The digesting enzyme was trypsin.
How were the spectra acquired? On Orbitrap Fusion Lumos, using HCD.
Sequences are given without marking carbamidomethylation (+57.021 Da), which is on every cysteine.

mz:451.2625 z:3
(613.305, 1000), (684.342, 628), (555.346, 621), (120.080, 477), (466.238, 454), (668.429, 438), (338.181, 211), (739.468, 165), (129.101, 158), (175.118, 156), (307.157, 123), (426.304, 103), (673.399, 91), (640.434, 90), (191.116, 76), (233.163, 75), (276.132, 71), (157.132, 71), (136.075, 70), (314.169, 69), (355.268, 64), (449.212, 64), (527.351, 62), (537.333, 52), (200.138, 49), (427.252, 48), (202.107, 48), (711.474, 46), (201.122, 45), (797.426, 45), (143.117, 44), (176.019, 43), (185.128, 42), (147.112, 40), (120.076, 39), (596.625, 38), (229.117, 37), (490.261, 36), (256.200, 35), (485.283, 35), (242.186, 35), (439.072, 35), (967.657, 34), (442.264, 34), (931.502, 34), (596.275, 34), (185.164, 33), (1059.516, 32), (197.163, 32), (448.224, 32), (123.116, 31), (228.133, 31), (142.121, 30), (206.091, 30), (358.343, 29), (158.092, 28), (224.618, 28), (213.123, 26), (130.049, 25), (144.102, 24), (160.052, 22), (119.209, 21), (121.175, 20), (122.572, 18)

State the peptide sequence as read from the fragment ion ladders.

A neutral mass of 1350.766 Da follows from the precursor at m/z 451.2625 with charge 3+.

Start at 19.018 (water plus a proton) and follow the y series from the C-terminus:
y1 175.118: +156.100 = R
y2 338.181: +163.063 = Y
y3 466.238: +128.057 = Q
y4 613.305: +147.067 = F
y5 684.342: +71.037 = A
y6 797.426: +113.084 = L/I
The whole peptide (MH+) lies 554.35 above the last y ion, matching a gap of unknown composition

The b series is read from the N-terminus and starts from a proton (1.007):
b2 242.186: +241.179 = tentatively K + L/I, order unknown
b3 355.268: +113.082 = L/I
b4 426.304: +71.036 = A
b5 555.346: +129.042 = E
b6 668.429: +113.083 = L/I
b7 739.468: +71.039 = A

So far the sequence reads [gap 241.179]LAELAFQYR, with masses in place of the unread parts. Any L could be I.

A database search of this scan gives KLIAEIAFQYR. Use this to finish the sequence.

- KL: calculated 241.179, observed 241.179
Calculated mass 1350.766 Da; observed 1350.766 Da.

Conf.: 0.99
What each peak is: 120.080 F immonium, 136.075 Y immonium, 157.132 internal IA-CO, 158.092 y1-NH3+, 175.118 y1+, 185.128 internal IA, 242.186 b2+, 276.132 internal FQ, 307.157 y4++, 314.169 internal IAE, 338.181 y2+, 355.268 b3+, 426.304 b4+, 427.252 internal LIAE, 448.224 y3-H2O+, 449.212 y3-NH3+, 466.238 y3+, 527.351 a5+, 537.333 b5-H2O+, 555.346 b5+, 596.275 y4-NH3+, 613.305 y4+, 640.434 a6+, 668.429 b6+, 684.342 y5+, 711.474 a7+, 739.468 b7+, 797.426 y6+